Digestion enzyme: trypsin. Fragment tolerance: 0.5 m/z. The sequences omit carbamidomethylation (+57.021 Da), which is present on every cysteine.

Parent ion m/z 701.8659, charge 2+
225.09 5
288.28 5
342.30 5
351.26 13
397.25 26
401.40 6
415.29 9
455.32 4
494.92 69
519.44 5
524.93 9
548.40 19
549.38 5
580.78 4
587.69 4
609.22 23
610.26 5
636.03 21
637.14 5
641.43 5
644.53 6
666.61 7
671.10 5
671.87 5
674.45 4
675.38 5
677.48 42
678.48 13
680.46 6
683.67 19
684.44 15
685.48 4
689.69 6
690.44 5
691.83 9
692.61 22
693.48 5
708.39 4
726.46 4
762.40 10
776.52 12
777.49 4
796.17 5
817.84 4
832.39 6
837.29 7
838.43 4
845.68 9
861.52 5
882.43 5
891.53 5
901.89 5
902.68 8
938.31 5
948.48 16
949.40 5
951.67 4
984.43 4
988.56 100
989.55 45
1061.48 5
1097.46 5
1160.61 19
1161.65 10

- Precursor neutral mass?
  1401.717 Da, calculated as (m/z − 1.00728) × 2.

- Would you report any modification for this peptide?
  No modifications to list.

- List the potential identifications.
    EIGDPDVEFLLR - confident, 99%

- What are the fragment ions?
  225.09  b2-H2O
288.28  y2
397.25  b4-H2O
401.40  y3
415.29  b4
494.92  y8++
548.40  y4
549.38  y4 13C
609.22  b6-H2O
610.26  b6-H2O 13C
677.48  y5
678.48  y5 13C
708.39  b7-H2O
726.46  b7
776.52  y6
777.49  y6 13C
891.53  y7
984.43  b9-H2O
988.56  y8
989.55  y8 13C
1097.46  b10-H2O
1160.61  y10
1161.65  y10 13C

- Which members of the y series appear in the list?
  y2, y3, y4, y5, y6, y7, y8 and y10.

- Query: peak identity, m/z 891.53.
  At m/z 891.53: y7, corresponding to the last 7 residues (DVEFLLR), charge 1+.

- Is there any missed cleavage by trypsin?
  There are none.